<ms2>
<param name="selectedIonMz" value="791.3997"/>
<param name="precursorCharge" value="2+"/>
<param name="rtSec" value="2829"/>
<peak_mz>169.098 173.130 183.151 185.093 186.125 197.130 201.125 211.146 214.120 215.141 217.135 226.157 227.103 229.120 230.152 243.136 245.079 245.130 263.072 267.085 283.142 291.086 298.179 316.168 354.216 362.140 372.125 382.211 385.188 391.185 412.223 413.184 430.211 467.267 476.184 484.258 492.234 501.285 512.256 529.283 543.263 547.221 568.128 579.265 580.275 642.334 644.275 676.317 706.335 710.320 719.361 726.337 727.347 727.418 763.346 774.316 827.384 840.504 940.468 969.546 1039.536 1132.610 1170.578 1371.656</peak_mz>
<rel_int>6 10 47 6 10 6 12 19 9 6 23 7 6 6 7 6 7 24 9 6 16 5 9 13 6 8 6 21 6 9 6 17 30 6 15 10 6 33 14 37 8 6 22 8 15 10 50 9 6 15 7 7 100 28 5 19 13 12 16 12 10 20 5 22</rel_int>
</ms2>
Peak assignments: 183.151 [a(2)] | 1371.656 [y(12)] | 211.146 [b(2)] | 940.468 [y(8)] | 827.384 [y(7)] | 642.334 [b(6)] | 1039.536 [y(9)] | 298.179 [b(3)] | 391.185 [y(3)] | 579.265 [y(5)] | 543.263 [b(5)] | 245.079 [y(2)-H2O] | 726.337 [y(6)] | 492.234 [y(4)] | 412.223 [b(4)] | 1170.578 [y(10)]
Peptide: PLSNMVLTFSTKED
Est. probability: 0.99
Modified residues: none
Formula: C69H112N16O24S
Calculated mass: 1580.7756 Da
Explained intensity: 22%
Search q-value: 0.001
Measured neutral mass: 1580.785 Da
Order not shown by the fragments: P1-L2, K12-D14

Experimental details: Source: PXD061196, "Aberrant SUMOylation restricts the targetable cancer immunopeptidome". Species: Homo sapiens. Sample conditions: strain: Karpas-1106P; material: cells (cell line); health: primary mediastinal large B-cell lymphoma; extract: HLA class-I bound peptides (W6/32 immunopurification). Prep note: protease digestion skipped. Which instrument and fragmentation? Q Exactive and HCD.